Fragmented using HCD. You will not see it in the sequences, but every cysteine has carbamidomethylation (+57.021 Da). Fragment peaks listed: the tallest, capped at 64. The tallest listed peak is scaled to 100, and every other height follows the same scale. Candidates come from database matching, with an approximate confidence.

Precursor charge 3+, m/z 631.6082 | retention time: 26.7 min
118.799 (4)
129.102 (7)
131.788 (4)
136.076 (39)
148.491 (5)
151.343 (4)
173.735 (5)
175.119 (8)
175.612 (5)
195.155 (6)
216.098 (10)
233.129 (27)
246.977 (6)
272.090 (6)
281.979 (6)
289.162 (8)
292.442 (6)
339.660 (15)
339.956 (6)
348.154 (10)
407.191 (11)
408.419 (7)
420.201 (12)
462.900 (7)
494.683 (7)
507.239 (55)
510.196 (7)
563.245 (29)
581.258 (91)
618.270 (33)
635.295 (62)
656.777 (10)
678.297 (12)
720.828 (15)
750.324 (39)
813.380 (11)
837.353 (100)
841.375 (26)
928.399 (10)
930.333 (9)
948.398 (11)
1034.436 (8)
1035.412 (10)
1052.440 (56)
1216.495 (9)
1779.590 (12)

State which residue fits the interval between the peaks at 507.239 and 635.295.
Taking the difference yields 128.056, in agreement with glutamine (Q), residue mass 128.059.

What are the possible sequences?
KDSSYPYSQSDQSMNR (99%)

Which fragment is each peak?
{"immonium Y": 136.076, "y1+": 175.119, "SQ internal": 216.098, "y2+": 289.162, "b6++": 339.660, "SYP internal": 348.154, "y3+": 420.201, "y4+": 507.239, "b5-H2O+": 563.245, "b5+": 581.258, "y5-NH3+": 618.270, "y5+": 635.295, "y11++": 656.777, "y6+": 750.324, "a7+": 813.380, "y7+": 837.353, "b7+": 841.375, "b8+": 928.399, "y8-NH3+": 948.398, "y9-H2O+": 1034.436, "y9-NH3+": 1035.412, "y9+": 1052.440}

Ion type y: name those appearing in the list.
y1, y2, y3, y4, y5, y6, y7, y9 and y11.

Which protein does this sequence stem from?
BAG family molecular chaperone regulator 4 (BAG4, O95429), residues 296 to 311.